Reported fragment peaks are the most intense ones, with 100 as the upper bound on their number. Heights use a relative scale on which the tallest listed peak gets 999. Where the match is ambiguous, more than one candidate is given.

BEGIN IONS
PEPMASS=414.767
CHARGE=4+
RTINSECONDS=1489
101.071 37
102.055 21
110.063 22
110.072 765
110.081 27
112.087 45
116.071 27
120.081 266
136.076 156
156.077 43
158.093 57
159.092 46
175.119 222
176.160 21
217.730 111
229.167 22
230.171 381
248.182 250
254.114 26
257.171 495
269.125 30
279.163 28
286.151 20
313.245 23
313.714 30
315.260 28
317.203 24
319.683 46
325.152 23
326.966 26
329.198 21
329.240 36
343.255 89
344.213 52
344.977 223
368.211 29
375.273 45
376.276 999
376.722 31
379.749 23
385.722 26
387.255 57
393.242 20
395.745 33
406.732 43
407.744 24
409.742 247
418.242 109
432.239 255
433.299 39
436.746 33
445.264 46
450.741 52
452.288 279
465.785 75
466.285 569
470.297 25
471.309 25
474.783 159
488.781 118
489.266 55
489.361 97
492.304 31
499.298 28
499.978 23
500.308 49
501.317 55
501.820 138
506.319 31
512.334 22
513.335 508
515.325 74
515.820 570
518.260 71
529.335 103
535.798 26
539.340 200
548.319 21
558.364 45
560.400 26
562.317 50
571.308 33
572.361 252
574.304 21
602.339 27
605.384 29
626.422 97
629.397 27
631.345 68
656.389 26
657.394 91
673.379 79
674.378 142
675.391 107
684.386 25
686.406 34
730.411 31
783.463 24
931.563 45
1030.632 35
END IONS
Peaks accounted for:
102.06	E immonium
110.07	H immonium
230.17	whole tag
257.17	y2^2
313.71	y3^2
317.20	b1
376.28	y1
513.34	y2
515.82	b5^2
572.36	b6^2
626.42	y3
673.38	b4
1030.63	b5
Best match: (+229.16)-SENLK(+229.16)IHK(+229.16), probability 98%
Mods: a TMT 6/10/11-plex tag on the N-terminus, a TMT 6/10/11-plex tag on K5 and a TMT 6/10/11-plex tag on K8
Molecular formula: C66[13C]12H133N16[15N]3O19
Residues whose order the peaks leave open: E2-L4

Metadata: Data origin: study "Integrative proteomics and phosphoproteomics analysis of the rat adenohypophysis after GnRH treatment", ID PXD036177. The sample analysed here came from Rattus norvegicus. Experimental condition: material: adenohypophysis; multiplexed conditions: negative control and GnRH (gonadorelin) treated. The proteins had been digested by trypsin. Recorded with HCD fragmentation (instrument: Q Exactive HF).